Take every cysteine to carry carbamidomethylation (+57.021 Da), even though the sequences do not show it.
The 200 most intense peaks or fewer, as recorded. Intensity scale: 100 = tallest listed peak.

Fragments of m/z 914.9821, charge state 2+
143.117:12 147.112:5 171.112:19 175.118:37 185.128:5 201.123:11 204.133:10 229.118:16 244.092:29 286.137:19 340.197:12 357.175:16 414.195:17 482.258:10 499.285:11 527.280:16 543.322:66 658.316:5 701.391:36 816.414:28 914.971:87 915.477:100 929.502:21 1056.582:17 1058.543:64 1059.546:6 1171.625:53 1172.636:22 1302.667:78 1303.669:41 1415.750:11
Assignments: 147.112 -> y1 | 204.133 -> y2 | 543.322 -> y5 | 701.391 -> y7 | 816.414 -> y8 | 929.502 -> y9 | 1058.543 -> y10 | 1171.625 -> y11 | 1302.667 -> y12 | 1415.750 -> y13 | 171.112 -> b2 | 286.137 -> b3 | 414.195 -> b4 | 527.280 -> b5 | 658.316 -> b6 | 143.117 -> a2 | 499.285 -> a5 | 914.971 -> p(2+) | 201.123 -> LD-CO internal | 229.118 -> LD internal | 244.092 -> DQ internal | 340.197 -> PNK internal | 357.175 -> LDQ internal | 915.477 -> p(2+) isotope | 1059.546 -> y10 isotope | 1172.636 -> y11 isotope | 1303.669 -> y12 isotope
Match: GLDQLMIELDGTPNKGK (99%)
Mods: none
Molecular formula: C78H133N21O27S
Precursor mass error: +5.2 ppm
Explained intensity: 92%
Backbone bonds with an ion: 12 of 16
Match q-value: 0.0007
Observed mass: 1827.950 Da

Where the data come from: Sample conditions: organism: Homo sapiens; material: dental calculus (archaeological); extract: SP3 protein extraction, trypsin digest. Cleaved with trypsin. The mass spectrometer used for acquisition was Q Exactive.